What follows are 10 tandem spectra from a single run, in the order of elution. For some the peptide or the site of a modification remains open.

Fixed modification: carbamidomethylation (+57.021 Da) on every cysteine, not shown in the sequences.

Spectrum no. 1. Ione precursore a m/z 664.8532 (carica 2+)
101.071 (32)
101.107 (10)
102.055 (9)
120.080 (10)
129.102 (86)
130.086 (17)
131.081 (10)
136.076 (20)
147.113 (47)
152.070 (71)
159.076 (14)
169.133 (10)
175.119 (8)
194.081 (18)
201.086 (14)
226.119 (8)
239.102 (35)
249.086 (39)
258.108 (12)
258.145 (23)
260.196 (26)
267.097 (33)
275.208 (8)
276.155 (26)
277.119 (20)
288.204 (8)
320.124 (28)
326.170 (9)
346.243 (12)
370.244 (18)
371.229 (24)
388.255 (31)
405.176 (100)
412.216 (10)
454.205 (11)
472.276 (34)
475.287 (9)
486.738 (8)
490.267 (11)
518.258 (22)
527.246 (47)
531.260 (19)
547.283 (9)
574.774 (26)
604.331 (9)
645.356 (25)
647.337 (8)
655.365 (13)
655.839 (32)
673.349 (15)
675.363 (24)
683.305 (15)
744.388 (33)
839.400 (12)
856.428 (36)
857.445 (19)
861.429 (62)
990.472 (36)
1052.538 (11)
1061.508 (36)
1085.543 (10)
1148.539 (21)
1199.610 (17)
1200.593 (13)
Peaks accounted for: 147.113: y1 +K, 276.155: y2 +E, 472.276: y4 +PV, 673.349: y6 +SN, 744.388: y7 +A, 1085.543: y10 +NNL, 1199.610: y11 +N, 856.428: b8, 1052.538: b10 +PV, 129.102: y1-H2O, 130.086: y1-NH3, 258.145: y2-H2O, 226.119: b2-NH3, 454.205: b4-NH3, 839.400: b8-NH3, 518.258: b10-NH3^2+, 101.107: a1, 655.839: parent-NH3^2+, 326.170: PVE internal, 102.055: imm. E
Ranked matches:
1) KNNNLASNPVEK picked at isotope +1 (confident, 99%)

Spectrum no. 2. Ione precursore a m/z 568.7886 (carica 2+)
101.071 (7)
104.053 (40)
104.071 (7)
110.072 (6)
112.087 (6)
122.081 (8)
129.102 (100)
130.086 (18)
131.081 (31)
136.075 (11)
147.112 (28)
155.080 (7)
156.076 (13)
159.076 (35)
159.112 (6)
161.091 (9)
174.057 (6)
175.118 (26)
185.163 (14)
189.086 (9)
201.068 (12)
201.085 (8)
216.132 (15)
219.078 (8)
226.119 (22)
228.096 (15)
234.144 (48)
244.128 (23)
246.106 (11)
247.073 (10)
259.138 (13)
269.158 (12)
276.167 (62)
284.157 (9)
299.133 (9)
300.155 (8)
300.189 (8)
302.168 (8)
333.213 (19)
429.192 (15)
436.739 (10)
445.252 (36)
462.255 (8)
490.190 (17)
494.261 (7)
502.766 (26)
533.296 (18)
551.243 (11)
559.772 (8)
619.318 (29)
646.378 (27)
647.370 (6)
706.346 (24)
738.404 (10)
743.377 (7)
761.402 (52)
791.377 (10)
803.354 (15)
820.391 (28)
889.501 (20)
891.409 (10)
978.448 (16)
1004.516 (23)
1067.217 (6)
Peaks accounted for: 147.112: y1 +K, 234.144: y2 +S, 333.213: y3 +V, 462.255: y4 +E, 533.296: y5 +A, 646.378: y6 +L, 761.402: y7 +D, 889.501: y8 +K, 445.252: y8^2+, 1004.516: y9 +D, 502.766: y9^2+, 247.073: b2 +MD, 490.190: b4 +KD, 803.354: b7 +LAE, 129.102: y1-H2O, 130.086: y1-NH3, 216.132: y2-H2O, 436.739: y8-NH3^2+, 219.078: a2, 559.772: parent-NH3^2+, 300.155: DLA internal, 104.053: imm. M
Ranked matches:
1) MDKDLAEVSK picked at isotope +1 (confident, 99%)

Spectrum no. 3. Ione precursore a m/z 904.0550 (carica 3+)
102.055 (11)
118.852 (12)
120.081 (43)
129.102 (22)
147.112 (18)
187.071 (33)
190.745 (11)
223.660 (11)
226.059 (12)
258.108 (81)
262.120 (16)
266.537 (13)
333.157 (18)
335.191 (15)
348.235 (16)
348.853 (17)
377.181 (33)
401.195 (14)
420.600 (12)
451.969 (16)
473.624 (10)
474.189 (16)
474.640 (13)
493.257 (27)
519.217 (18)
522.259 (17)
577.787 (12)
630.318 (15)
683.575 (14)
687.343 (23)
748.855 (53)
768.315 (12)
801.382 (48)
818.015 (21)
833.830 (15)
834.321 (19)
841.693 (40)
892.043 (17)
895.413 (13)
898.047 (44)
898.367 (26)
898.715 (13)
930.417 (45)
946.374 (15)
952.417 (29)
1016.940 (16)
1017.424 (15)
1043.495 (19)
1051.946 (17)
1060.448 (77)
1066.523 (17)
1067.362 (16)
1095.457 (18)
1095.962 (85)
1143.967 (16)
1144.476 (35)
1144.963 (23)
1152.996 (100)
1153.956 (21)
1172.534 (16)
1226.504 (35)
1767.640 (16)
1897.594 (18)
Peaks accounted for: 147.112: y1 +K, 335.191: y3 +ST, 493.257: y5 +SA, 630.318: y6 +H, 687.343: y7 +G, 801.382: y8 +N, 401.195: y8^2+, 930.417: y9 +E, 1043.495: y10 +L, 522.259: y10^2+, 1172.534: y11 +E, 952.417: y17^2+, 1016.940: y18^2+ +E, 1060.448: y19^2+ +S, 1095.962: y20^2+ +A, 1152.996: y21^2+ +N, 818.015: y22^3+ +F, 841.693: y23^3+ +A, 187.071: b2 +AD, 258.108: b3 +A, 519.217: b5 +FN, 833.830: b15^2+, 129.102: y1-H2O, 1051.946: y19-NH3^2+, 1144.476: y21-NH3^2+, 946.374: b17-NH3^2+, 1143.967: b21-NH3^2+, 898.047: parent-NH3^3+, 262.120: FN internal, 333.157: AFN internal, 474.189: SRDD internal, 102.055: imm. E, 120.081: imm. F
Ranked matches:
1) ADAFNASESRDDEEELENGHSASTK picked at isotope +1 (confident, 99%)

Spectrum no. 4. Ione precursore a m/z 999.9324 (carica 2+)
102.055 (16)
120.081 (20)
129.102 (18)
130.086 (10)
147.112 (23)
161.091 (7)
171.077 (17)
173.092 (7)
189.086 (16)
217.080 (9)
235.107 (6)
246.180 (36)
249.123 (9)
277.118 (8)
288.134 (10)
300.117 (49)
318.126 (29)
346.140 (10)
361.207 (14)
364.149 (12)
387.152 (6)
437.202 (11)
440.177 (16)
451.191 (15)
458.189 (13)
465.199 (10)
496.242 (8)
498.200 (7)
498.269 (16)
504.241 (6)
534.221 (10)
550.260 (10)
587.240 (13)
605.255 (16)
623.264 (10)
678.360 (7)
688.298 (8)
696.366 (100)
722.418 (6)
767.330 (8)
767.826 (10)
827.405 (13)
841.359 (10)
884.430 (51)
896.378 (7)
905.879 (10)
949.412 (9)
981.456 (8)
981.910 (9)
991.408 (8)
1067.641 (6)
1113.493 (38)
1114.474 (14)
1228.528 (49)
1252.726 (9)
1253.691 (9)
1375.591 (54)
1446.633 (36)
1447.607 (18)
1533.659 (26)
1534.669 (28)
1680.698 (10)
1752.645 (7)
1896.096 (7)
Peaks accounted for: 147.112: y1 +K, 246.180: y2 +V, 361.207: y3 +D, 498.269: y4 +H, 696.366: y6 +PT, 827.405: y7 +M, 884.430: y8 +G, 1113.493: y10 +ND, 1228.528: y11 +D, 1375.591: y12 +F, 688.298: y12^2+, 1446.633: y13 +A, 1533.659: y14 +S, 767.330: y14^2+, 189.086: b2 +TS, 318.126: b3 +E, 465.199: b4 +F, 623.264: b6 +SA, 129.102: y1-H2O, 130.086: y1-NH3, 678.360: y6-H2O, 981.456: y9-H2O, 896.378: y16-H2O^2+, 171.077: b2-H2O, 300.117: b3-H2O, 534.221: b5-H2O, 605.255: b6-H2O, 161.091: a2, 437.202: a4, 217.080: SE internal, 235.107: FS internal, 249.123: EF-CO internal, 277.118: EF internal, 346.140: SEF-H2O internal, 364.149: SEF internal, 451.191: PTHD internal, 550.260: PTHDV internal, 102.055: imm. E, 120.081: imm. F, 767.826: y14^2+ isotope, 1534.669: y14 isotope
Ranked matches:
1) TSEFSAFDNDGMPTHDVK picked at isotope +1 (confident, 99%)

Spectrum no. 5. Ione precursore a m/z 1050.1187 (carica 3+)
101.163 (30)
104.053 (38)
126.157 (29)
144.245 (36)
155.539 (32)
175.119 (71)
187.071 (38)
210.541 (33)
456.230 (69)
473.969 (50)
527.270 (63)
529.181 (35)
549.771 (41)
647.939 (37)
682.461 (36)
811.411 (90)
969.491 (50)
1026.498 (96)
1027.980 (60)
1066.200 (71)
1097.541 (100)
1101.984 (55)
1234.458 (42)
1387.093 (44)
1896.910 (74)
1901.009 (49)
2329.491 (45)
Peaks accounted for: 175.119: y1 +R, 456.230: y4 +SGH, 527.270: y5 +A, 811.411: y8 +GNL, 969.491: y10 +SA, 1026.498: y11 +G, 1097.541: y12 +A, 1027.980: y23^2+, 1387.093: y30^2+, 187.071: b2 +GE, 529.181: b6-H2O, 104.053: imm. M
Ranked matches:
1) GEMGGDGNNNFGDVEGGGSGLEAGSAGNLASGHR picked at isotope +1 (likely, 80%)

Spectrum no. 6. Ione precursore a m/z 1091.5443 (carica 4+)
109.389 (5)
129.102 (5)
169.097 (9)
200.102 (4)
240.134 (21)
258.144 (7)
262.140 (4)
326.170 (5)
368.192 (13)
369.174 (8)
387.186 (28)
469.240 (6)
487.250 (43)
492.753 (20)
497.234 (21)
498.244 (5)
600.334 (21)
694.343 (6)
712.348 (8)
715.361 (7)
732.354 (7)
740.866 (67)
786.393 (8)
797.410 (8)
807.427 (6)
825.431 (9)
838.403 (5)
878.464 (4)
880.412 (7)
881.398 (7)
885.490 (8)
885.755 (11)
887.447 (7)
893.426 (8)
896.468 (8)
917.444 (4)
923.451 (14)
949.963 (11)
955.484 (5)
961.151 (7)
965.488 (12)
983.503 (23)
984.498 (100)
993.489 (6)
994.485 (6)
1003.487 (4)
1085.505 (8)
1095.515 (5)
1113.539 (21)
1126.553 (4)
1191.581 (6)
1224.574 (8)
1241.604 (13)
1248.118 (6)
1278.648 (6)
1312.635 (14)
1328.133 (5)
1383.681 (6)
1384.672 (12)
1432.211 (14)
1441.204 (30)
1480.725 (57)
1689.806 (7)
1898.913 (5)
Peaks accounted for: 262.140: y2 +DK, 487.250: y4 +PQ, 600.334: y5 +L, 715.361: y6 +D, 786.393: y7 +A, 887.447: y8 +T, 984.498: y9 +P, 492.753: y9^2+, 1113.539: y10 +E, 1241.604: y11 +Q, 1312.635: y12 +A, 1383.681: y13 +A, 1480.725: y14 +P, 740.866: y14^2+, 797.410: y15^2+ +L, 258.144: b2 +EK, 387.186: b3 +E, 712.348: b6 +PEV, 825.431: b7 +I, 896.468: b8 +A, 983.503: b9 +S, 1278.648: b12 +PPT, 1328.133: b24^2+, 885.755: b24^3+, 1384.672: b25^2+ +I, 923.451: b25^3+, 1441.204: b26^2+ +L, 961.151: b26^3+, 993.489: b27^3+ +P, 1126.553: b31^3+, 129.102: y1-H2O, 469.240: y4-H2O, 1224.574: y11-NH3, 732.354: y14-NH3^2+, 240.134: b2-H2O, 369.174: b3-H2O, 694.343: b6-H2O, 807.427: b7-H2O, 878.464: b8-H2O, 965.488: b9-H2O, 1432.211: b26-H2O^2+, 169.097: PA internal, 200.102: AQ internal, 326.170: PEV internal, 368.192: PAAQ internal, 497.234: PAAQE internal
Ranked matches:
1) EKEPEVIASPPTPAEQHNEKDNVDILPAAQEPTADLPQDK picked at isotope +2 (confident, 99%)

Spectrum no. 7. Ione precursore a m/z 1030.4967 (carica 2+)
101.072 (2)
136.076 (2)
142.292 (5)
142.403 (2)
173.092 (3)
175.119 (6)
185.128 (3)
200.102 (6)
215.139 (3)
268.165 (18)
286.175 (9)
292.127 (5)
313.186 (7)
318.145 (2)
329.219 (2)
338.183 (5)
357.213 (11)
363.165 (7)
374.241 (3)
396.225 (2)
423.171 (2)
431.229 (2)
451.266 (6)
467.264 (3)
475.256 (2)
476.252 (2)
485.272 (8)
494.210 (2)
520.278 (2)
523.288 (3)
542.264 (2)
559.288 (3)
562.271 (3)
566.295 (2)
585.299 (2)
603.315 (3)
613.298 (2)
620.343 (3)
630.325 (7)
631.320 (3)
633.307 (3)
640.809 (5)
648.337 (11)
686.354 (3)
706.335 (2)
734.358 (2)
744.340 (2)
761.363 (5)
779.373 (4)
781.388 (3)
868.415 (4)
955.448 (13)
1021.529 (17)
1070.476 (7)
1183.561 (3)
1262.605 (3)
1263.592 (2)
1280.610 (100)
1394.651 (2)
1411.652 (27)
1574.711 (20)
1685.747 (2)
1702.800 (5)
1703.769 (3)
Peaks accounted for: 175.119: y1 +R, 338.183: y2 +Y, 451.266: y3 +I, 566.295: y4 +D, 781.388: y6 +SQ, 868.415: y7 +S, 955.448: y8 +S, 1070.476: y9 +D, 1183.561: y10 +L, 1280.610: y11 +P, 640.809: y11^2+, 1411.652: y12 +M, 706.335: y12^2+, 1574.711: y13 +Y, 173.092: b2 +AT, 286.175: b3 +L, 357.213: b4 +A, 485.272: b5 +Q, 648.337: b6 +Y, 779.373: b7 +M, 1262.605: y11-H2O, 1263.592: y11-NH3, 1685.747: y14-NH3, 268.165: b3-H2O, 467.264: b5-H2O, 630.325: b6-H2O, 761.363: b7-H2O, 329.219: a4, 620.343: a6, 185.128: LA internal, 200.102: AQ internal, 215.139: TL internal, 292.127: QY internal, 313.186: LAQ internal, 363.165: AQY internal, 423.171: QYM internal, 476.252: LAQY internal, 494.210: AQYM internal, 101.072: imm. Q, 136.076: imm. Y
Ranked matches:
1) ATLAQYMPLDSSSQDIYR picked at isotope +1 (confident, 99%)

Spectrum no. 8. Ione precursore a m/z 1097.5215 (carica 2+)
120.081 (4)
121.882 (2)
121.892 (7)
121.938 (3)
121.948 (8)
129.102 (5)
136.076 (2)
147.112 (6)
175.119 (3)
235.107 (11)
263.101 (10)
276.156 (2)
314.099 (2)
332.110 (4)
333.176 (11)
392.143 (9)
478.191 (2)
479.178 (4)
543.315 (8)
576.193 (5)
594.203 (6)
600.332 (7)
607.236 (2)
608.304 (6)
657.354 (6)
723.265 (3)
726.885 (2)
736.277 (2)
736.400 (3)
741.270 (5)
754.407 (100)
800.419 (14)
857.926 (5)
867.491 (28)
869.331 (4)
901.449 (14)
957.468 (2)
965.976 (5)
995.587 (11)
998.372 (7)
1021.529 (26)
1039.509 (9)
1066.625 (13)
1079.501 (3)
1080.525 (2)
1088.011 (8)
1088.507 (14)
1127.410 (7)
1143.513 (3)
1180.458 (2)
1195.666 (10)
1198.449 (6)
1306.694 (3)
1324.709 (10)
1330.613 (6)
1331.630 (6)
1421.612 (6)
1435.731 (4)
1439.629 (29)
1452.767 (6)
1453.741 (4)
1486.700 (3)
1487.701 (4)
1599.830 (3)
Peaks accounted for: 147.112: y1 +K, 276.156: y2 +E, 333.176: y3 +G, 543.315: y5 +PL, 600.332: y6 +G, 657.354: y7 +G, 754.407: y8 +P, 867.491: y9 +L, 995.587: y10 +K, 1066.625: y11 +A, 1195.666: y12 +E, 1324.709: y13 +E, 1452.767: y14 +Q, 726.885: y14^2+, 1599.830: y15 +F, 800.419: y15^2+, 857.926: y16^2+ +D, 901.449: y17^2+ +S, 965.976: y18^2+ +E, 1039.509: y19^2+ +F, 263.101: b2 +DF, 392.143: b3 +E, 479.178: b4 +S, 594.203: b5 +D, 741.270: b6 +F, 869.331: b7 +Q, 998.372: b8 +E, 1127.410: b9 +E, 1198.449: b10 +A, 1439.629: b12 +KL, 129.102: y1-H2O, 736.400: y8-H2O, 1306.694: y13-H2O, 1435.731: y14-NH3, 576.193: b5-H2O, 723.265: b6-H2O, 1421.612: b12-H2O, 235.107: a2, 1088.011: parent-H2O^2+, 1088.507: parent-NH3^2+, 314.099: ESD-H2O internal, 332.110: ESD internal, 478.191: SDFQ internal, 120.081: imm. F
Ranked matches:
1) DFESDFQEEAKLPGGPLGEK picked at isotope +1 (confident, 99%)

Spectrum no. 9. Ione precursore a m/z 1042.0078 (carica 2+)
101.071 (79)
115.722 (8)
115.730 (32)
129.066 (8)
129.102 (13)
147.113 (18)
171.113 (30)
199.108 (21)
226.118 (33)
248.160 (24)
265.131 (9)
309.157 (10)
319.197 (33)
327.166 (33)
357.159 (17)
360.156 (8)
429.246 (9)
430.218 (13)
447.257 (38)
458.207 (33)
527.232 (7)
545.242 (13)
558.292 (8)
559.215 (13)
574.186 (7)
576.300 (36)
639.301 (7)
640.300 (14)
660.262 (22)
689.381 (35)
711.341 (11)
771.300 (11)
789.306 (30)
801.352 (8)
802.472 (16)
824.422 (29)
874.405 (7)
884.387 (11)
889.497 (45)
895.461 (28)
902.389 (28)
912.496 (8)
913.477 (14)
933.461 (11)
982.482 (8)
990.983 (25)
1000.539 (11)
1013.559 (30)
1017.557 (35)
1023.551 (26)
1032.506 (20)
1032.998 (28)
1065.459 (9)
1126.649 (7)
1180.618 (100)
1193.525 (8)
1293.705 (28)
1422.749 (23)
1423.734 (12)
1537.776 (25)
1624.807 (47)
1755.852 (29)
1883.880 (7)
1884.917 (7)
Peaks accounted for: 147.113: y1 +K, 248.160: y2 +T, 319.197: y3 +A, 447.257: y4 +Q, 576.300: y5 +E, 689.381: y6 +L, 802.472: y7 +L, 889.497: y8 +S, 1017.557: y9 +Q, 1180.618: y10 +Y, 1293.705: y11 +I, 1422.749: y12 +E, 1537.776: y13 +D, 1624.807: y14 +S, 1755.852: y15 +M, 990.983: y17^2+ +PQ, 199.108: b2 +TP, 327.166: b3 +Q, 458.207: b4 +M, 545.242: b5 +S, 660.262: b6 +D, 789.306: b7 +E, 902.389: b8 +I, 1065.459: b9 +Y, 1193.525: b10 +Q, 129.102: y1-H2O, 429.246: y4-H2O, 558.292: y5-H2O, 1000.539: y9-NH3, 933.461: y16-H2O^2+, 309.157: b3-H2O, 527.232: b5-H2O, 771.300: b7-H2O, 884.387: b8-H2O, 171.113: a2, 1032.506: parent-H2O^2+, 1032.998: parent-NH3^2+, 226.118: PQ internal, 357.159: PQM internal, 559.215: PQMSD internal, 101.071: imm. Q
Ranked matches:
1) TPQMSDEIYQSLLEQATK picked at isotope +1 (confident, 99%)

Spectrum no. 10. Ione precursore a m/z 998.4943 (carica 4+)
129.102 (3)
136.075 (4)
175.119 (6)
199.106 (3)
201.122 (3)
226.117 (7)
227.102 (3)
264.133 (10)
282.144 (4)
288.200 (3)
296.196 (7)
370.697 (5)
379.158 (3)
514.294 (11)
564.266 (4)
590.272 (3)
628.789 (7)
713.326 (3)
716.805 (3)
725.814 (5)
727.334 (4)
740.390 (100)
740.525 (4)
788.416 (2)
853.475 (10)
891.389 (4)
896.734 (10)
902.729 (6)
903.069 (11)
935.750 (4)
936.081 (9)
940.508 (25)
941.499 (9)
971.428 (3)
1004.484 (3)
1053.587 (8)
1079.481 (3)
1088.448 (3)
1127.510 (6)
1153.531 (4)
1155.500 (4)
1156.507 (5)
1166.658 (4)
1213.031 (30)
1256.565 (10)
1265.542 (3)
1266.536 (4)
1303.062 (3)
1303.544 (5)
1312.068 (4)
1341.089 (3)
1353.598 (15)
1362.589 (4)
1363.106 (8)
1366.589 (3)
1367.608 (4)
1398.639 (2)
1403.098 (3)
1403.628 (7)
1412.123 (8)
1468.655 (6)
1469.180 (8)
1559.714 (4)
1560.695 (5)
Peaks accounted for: 175.119: y1 +R, 288.200: y2 +L, 514.294: y4 +PE, 740.390: y6 +PE, 370.697: y6^2+, 853.475: y7 +L, 940.508: y8 +S, 1053.587: y9 +L, 1166.658: y10 +L, 971.428: b9, 1127.510: b11 +GV, 564.266: b11^2+, 1256.565: b12 +E, 628.789: b12^2+, 1155.500: b22^2+, 1213.031: b23^2+ +D, 1312.068: b25^2+ +PT, 1362.589: b26^2+ +T, 1412.123: b27^2+ +V, 1468.655: b28^2+ +L, 891.389: b18-NH3^2+, 1303.062: b25-H2O^2+, 1303.544: b25-NH3^2+, 1353.598: b26-H2O^2+, 1403.098: b27-H2O^2+, 1403.628: b27-NH3^2+, 1559.714: b30-H2O^2+, 199.106: PT internal, 201.122: TV internal, 227.102: EP internal
Ranked matches:
1) VDTTRPDADGVEPSTSGLDHQMDPTTVLLSLPEPELR picked at isotope +2 (probable, 90%)

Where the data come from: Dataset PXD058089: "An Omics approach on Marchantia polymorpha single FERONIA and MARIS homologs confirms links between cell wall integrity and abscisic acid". The sample originates from Marchantia polymorpha. Digestion protease: trypsin. Mass spectrometer: Q Exactive Plus. Fragmentation method: HCD.